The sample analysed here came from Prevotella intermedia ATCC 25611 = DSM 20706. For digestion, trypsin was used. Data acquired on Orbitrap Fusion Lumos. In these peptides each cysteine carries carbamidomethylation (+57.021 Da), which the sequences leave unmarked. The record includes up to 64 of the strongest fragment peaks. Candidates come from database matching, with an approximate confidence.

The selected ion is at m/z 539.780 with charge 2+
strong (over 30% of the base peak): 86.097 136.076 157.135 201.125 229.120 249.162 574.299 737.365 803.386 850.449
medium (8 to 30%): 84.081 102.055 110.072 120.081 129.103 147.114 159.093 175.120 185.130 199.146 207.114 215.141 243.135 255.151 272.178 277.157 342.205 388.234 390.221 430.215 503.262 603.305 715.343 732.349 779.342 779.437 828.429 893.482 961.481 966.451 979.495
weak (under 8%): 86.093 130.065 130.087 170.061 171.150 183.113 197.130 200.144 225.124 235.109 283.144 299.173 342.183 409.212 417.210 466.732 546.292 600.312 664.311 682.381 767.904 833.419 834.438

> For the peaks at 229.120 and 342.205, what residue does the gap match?
The gap comes to 113.085. The residue that fits is leucine or isoleucine (L/I), residue mass 113.084.

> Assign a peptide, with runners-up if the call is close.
{"VELYADNVR": "almost certain"}

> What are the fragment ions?
imm. L/I at 86.097, imm. E at 102.055, imm. Y at 136.076, y1 at 175.120, a2 at 201.125, internal YA-28 at 207.114, internal EL-28 at 215.141, internal EL-18 at 225.124, b2 at 229.120, internal YA at 235.109, internal EL at 243.135, b3 at 342.205, y3 at 388.234, y7-17^2+ at 417.210, y4 at 503.262, y5 at 574.299, y6 at 737.365, y7-17 at 833.419, y7 at 850.449, y8-18 at 961.481, y8 at 979.495
Further peaks fit a co-eluting peptide: LYAEAGWNR [z=2] - b2 at 277.157, y5 at 603.305, y6 at 732.349, y7 at 803.386, y8 at 966.451